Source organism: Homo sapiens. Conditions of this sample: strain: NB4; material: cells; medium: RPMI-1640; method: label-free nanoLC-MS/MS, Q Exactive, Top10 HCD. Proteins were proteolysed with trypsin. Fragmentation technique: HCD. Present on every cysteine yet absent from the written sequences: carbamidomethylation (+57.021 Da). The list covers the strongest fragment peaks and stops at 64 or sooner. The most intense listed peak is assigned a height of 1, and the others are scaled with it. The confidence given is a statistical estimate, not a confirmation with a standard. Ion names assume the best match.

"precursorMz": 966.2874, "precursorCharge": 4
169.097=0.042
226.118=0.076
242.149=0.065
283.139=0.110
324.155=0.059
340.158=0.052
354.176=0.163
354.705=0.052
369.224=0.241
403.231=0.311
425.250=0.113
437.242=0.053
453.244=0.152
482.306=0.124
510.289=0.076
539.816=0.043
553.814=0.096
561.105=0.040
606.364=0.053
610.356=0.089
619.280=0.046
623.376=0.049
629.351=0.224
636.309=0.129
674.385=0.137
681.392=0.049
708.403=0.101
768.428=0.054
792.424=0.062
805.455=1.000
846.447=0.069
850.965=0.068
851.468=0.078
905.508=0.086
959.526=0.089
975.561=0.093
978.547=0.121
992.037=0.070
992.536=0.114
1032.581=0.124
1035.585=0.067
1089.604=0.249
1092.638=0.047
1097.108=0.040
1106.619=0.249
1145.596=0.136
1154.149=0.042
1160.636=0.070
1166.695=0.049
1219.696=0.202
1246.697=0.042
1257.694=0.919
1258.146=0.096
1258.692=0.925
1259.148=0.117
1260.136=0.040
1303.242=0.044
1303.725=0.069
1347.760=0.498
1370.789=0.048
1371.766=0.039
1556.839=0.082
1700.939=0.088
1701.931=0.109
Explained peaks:
ion	m/z
y7	805.455
y13 iso1	1258.692
y13	1257.694
b14	1347.760
y7 2+	403.231
b12	1106.619
y11	1089.604
y3	369.224
y13 2+	629.351
b13	1219.696
int QPGA	354.176
int PAGGGL	453.244
b14 2+	674.385
y10	1032.581
y4	482.306
b21 2+ iso1	992.536
int QPG	283.139
b18 iso1	1701.931
y6	708.403
b12 2+	553.814
y9	975.561
b13 2+	610.356
b18	1700.939
y16	1556.839
b18 2+ iso1	851.468
int QP	226.118
int PLLGE	510.289
b21 2+	992.037
y12	1160.636
b18 2+	850.965
b11	1035.585
int LQ	242.149
int PPE	324.155
b8	768.428
int LPPE	437.242
int PANPLL	606.364
int PAGGG	340.158
y6 2+	354.705
int PLLGEL	623.376
b7	681.392
y14	1370.789
int PA	169.097
b23 2+	1097.108
Interpretation: KPGILGDSPLGALQPGAQPANPLLGELPAGGGLPPELPPR 99%
PTMs: none; Molecular formula: C175H285N47O51; Mass error: +1.4 ppm; Intensity explained: 83%; Backbone bonds with an ion: 20 of 39; Protein match: Ribonucleoprotein PTB-binding 1 (RAVER1, Q8IY67); Species: Homo sapiens; Observed mass: 3861.120 Da; Order not fixed by the main ion series: K1-D7, P9-G11, P15-Q18, P19-N21, P22-L23, G25-E26, G32-L33, P35-E36, P38-R40